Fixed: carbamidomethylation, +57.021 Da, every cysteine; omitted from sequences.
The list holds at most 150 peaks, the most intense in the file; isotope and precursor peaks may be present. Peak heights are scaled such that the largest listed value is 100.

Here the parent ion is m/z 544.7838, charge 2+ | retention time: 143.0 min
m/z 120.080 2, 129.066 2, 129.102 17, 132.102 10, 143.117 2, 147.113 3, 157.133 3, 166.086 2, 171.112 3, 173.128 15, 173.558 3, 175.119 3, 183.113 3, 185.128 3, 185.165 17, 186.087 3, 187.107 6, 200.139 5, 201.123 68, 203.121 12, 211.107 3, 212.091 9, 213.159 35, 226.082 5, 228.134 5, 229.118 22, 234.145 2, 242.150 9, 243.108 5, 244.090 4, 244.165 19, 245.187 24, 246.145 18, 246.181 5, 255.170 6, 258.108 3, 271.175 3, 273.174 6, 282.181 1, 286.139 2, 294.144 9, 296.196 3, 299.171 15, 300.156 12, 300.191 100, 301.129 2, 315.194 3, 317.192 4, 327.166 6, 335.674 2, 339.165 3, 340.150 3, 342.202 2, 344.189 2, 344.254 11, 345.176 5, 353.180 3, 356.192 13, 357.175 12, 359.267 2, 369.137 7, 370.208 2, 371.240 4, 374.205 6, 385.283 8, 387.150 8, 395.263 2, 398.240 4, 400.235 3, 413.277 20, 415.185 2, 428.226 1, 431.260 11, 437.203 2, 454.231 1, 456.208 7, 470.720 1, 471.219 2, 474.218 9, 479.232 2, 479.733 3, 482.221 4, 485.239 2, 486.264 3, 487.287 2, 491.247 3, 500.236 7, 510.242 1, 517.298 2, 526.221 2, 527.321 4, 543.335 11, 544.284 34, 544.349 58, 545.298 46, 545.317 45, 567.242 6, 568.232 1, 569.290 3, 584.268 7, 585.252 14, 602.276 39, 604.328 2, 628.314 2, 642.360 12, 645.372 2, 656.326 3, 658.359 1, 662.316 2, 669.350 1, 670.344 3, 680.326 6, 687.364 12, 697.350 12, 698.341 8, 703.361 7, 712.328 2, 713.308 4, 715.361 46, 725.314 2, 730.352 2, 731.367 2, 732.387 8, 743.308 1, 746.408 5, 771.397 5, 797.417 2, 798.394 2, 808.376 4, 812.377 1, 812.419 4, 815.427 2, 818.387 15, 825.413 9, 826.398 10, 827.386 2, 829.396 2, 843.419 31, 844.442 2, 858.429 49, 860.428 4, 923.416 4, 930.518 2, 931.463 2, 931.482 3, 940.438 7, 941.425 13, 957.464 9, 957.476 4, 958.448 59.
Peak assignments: 132.102 (y(1)), 246.145 (y(2)), 374.205 (y(3)), 487.287 (y(4)), 345.176 (b(3)), 474.218 (b(4)), 602.276 (b(5)), 715.361 (b(6)), 843.419 (b(7)), 957.464 (b(8)), 479.232 (b(8)²⁺), 228.134 (y(2)-H2O), 229.118 (y(2)-NH3), 356.192 (y(3)-H2O), 357.175 (y(3)-NH3), 327.166 (b(3)-H2O), 456.208 (b(4)-H2O), 584.268 (b(5)-H2O), 585.252 (b(5)-NH3), 697.350 (b(6)-H2O), 698.341 (b(6)-NH3), 825.413 (b(7)-H2O), 826.398 (b(7)-NH3), 940.438 (b(8)-NH3), 470.720 (b(8)-NH3²⁺), 687.364 (a(6)), 815.427 (a(7)), 369.137 (internal-EEQ-H2O), 370.208 (internal-QIQ), 387.150 (internal-EEQ), 500.236 (internal-EEQI)
Leading candidate: SKEEQIQNL
Confidence: confident, 99%
Alternatives: n/a
Chemical formula: C45H77N13O18
Explained intensity: 26%
Cleavages seen: 6 of 8
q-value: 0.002
Measured neutral mass: 1087.553 Da
Specificity: one end was not made by the enzyme
Order not fixed by the main ion series: S1-E3

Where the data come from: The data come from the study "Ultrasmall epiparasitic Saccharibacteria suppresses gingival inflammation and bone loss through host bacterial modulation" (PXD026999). Taxonomy: Schaalia odontolytica. Conditions of this sample: material: cell wall; medium: brain heart infusion (BHI) broth; time: 24 h growth; extract: mutanolysin-released cell wall proteins. Proteolysis: trypsin. Instrument of acquisition: Orbitrap Fusion.